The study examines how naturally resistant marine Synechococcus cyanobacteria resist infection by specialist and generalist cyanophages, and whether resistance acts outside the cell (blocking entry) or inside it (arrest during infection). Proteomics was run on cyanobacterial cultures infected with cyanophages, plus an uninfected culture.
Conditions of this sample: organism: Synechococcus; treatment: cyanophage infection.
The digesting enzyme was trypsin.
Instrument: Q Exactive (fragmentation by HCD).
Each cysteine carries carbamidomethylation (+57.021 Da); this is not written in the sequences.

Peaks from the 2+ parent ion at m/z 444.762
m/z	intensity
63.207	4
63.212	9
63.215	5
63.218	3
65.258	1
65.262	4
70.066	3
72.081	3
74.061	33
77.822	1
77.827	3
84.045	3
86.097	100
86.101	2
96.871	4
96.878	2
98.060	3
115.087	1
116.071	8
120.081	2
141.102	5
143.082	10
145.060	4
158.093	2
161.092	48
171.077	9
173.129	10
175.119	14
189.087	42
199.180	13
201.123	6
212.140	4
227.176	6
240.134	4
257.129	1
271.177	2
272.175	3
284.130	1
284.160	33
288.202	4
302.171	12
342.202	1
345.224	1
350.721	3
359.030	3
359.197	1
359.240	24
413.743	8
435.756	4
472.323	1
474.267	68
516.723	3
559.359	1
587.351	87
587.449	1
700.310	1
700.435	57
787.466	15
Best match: TSLLDAIR - secure, 99%
Modified residues: none; Monoisotopic mass: 887.5076 Da; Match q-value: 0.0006; Measured neutral mass: 887.509 Da; Order not fixed by the main ion series: none
Marked peaks: 86.097 [imm. L/I]; 587.351 [y5]; 474.267 [y4]; 700.435 [y6]; 161.092 [a2]; 189.087 [b2]; 74.061 [a1]; 284.160 [b3-18]; 359.240 [y3]; 787.466 [y7]; 175.119 [y1]; 199.180 [int. LL-28]; 302.171 [b3]; 173.129 [int. SL-28]; 171.077 [b2-18]; 201.123 [int. SL]; 227.176 [int. LL]; 288.202 [y2]; 435.756 [prec-18^2+]; 350.721 [y6^2+]; 271.177 [y2-17]; 158.093 [y1-17]; 342.202 [int. LLD]